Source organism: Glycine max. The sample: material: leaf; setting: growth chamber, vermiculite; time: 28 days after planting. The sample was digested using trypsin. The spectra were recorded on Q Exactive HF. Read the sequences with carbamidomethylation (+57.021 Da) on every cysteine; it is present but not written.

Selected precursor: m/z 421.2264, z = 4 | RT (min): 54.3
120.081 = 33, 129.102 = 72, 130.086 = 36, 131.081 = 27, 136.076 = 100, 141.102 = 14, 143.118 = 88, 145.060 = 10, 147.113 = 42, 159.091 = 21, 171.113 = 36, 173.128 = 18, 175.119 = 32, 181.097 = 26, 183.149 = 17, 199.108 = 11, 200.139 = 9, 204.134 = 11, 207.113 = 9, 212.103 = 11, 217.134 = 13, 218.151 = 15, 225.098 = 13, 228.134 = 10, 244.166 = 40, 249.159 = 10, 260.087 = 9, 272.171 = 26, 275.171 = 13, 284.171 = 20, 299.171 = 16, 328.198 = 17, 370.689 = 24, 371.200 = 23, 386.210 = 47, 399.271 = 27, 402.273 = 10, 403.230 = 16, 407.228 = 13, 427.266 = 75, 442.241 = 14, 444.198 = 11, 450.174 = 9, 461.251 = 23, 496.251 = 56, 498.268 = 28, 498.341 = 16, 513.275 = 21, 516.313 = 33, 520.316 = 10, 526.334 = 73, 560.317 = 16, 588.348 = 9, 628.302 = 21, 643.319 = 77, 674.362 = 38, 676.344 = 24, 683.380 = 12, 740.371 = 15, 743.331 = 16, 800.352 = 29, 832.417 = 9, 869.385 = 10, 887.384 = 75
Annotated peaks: 147.113 y1 +K; 284.171 y2 +H; 371.200 y3 +S; 442.241 y4 +A; 513.275 y5 +A; 628.302 y6 +D; 743.331 y7 +D; 800.352 y8 +G; 887.384 y9 +S; 444.198 y9^2; 200.139 b2 +KA; 328.198 b4 +GA; 427.266 b5 +V; 526.334 b6 +V; 129.102 y1-H2O; 130.086 y1-NH3; 496.251 y5-NH3; 120.081 b3-H2O^2; 399.271 a5; 498.341 a6; 228.134 internal GAV; 260.087 internal SGD; 299.171 internal AGAV
Rank 1: KAGAVVVGISGDDAASHK
P(correct): 0.99
Next best: -
Mods: none | Molecular formula: C71H120N22O25 | Theoretical neutral mass: 1680.8795 Da | Precursor mass error: -1.8 ppm | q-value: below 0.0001 | Order not fixed by the main ion series: K1-A2, G3-A4, V7-I9